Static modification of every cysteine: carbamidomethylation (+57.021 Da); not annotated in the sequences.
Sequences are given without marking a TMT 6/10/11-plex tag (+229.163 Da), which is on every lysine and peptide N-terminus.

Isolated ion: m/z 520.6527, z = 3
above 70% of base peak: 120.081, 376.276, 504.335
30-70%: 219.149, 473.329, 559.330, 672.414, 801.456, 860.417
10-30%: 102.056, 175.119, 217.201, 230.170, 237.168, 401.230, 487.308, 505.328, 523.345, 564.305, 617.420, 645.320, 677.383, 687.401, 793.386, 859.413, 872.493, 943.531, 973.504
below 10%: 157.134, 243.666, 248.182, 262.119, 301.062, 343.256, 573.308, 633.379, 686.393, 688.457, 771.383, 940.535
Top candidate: ISELEAALQK, probability 0.99
Elemental formula: C64[13C]8H124N14[15N]2O21; Theoretical neutral mass: 1558.9336 Da; Cleavages seen: 8 of 9
Peak labels: 376.276 -> y1; 504.335 -> y2; 801.456 -> b5; 672.414 -> b4; 559.330 -> b3; 872.493 -> b6; 617.420 -> y3; 943.531 -> b7; 230.170 -> tag ion; 102.056 -> immonium E; 487.308 -> y2-17; 688.457 -> y4; 343.256 -> b1

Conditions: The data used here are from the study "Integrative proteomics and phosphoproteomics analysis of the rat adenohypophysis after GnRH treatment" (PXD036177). Organism of origin: Rattus norvegicus. Sample details: material: adenohypophysis; multiplexed conditions: negative control and GnRH (gonadorelin) treated. The protease used was trypsin. Measured on Q Exactive HF (HCD).